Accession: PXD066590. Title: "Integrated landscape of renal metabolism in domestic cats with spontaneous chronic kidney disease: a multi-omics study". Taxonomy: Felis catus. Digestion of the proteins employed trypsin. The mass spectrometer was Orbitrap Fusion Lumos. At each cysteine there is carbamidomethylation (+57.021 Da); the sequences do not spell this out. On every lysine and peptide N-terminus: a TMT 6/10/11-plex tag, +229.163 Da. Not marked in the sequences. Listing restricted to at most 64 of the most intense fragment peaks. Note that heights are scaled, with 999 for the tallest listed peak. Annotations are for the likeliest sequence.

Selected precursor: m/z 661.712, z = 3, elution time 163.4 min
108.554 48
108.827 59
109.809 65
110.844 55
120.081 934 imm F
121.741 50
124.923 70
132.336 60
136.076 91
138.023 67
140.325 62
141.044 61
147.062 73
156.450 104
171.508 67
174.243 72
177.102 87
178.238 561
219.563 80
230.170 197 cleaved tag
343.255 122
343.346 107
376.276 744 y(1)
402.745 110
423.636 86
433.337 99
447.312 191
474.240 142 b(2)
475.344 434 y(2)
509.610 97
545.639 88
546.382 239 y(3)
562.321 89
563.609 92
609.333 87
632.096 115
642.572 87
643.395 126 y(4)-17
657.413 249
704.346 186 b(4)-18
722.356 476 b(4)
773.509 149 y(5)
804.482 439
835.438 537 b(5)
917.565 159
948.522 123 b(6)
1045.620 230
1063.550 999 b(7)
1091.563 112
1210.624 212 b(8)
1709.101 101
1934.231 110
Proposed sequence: EDFTLLDFINAVK (99%)
PTMs: only the fixed ones; Elemental formula: C87[13C]8H149N17[15N]2O26; Intensity explained: 55%; Bond coverage: 9 of 12; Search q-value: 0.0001; Source protein: Ubiquitin-activating enzyme E1 C-terminal domain-containing protein (UBA6, A0ABI7XLC8); Residues: 964-976; Protein's organism: Felis catus; Neutral mass: 1982.114 Da